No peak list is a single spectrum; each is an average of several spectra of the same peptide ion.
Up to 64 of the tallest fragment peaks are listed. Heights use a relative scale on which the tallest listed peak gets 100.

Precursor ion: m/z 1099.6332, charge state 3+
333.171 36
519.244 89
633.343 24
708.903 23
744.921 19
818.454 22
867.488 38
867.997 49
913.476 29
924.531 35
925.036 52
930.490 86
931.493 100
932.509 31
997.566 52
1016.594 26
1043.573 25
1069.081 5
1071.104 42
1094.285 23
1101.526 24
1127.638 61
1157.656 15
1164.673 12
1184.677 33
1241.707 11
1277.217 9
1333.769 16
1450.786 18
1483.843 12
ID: KITLQTAFLFPGVAFVIFFILNALIWGEK
Posterior probability: 90%
Monoisotopic mass: 3295.8777 Da
Intensity explained: 67%
Backbone bonds with an ion: 10 of 28
Order not fixed by the main ion series: K1-L9, F10-V13, A14-V16, N22-I25, G27-K29
Labelled peaks:
| m/z | ion |
|---|---|
| 333.171 | y3 |
| 519.244 | y4 |
| 708.903 | b13(2+) |
| 867.488 | b16(2+) |
| 867.997 | b16(2+) isotope |
| 930.490 | y8 |
| 931.493 | y8 isotope |
| 932.509 | y16-NH3(2+) |
| 997.566 | b18(2+) |
| 1016.594 | b9 |
| 1043.573 | y9 |
| 1071.104 | b19(2+) |
| 1127.638 | b20(2+) |
| 1450.786 | y12 |

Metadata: The sample is from Zea mays. Spectra were acquired by CID fragmentation.